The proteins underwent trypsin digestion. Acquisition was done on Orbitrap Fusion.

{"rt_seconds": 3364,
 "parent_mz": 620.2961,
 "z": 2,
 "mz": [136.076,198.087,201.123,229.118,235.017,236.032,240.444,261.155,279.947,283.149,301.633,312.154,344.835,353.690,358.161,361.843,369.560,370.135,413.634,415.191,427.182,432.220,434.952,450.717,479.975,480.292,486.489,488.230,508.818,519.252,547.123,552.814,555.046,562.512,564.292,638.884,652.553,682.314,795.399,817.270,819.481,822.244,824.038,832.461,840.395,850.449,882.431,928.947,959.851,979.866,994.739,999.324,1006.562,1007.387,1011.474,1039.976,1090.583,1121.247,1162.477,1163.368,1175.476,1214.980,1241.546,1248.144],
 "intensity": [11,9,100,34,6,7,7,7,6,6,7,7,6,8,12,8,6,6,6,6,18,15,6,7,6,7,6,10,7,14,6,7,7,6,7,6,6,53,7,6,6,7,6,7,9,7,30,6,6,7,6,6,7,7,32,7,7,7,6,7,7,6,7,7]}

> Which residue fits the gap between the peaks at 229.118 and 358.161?
It works out to 129.043, which fits glutamate (E) (residue mass 129.043).

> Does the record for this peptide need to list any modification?
No reportable modification.

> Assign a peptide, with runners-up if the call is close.
DIESIYSGNNK
Assignment confidence: 99%
Runners-up: none found

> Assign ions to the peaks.
immonium Y 136.076 | a_2 201.123 | b_2 229.118 | y_2 261.155 | b_3 358.161 | y_4-NH3 415.191 | b_4-H2O 427.182 | y_4 432.220 | y_5 519.252 | y_6 682.314 | y_7 795.399 | y_8 882.431 | y_9 1011.474

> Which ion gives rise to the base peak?
m/z 201.123, ion a_2, the first 2 residues (DI), charge 1+, minus CO.

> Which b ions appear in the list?
b2 and b3.

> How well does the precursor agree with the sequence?
Error in ppm: -0.2 (calculated m/z 620.2962).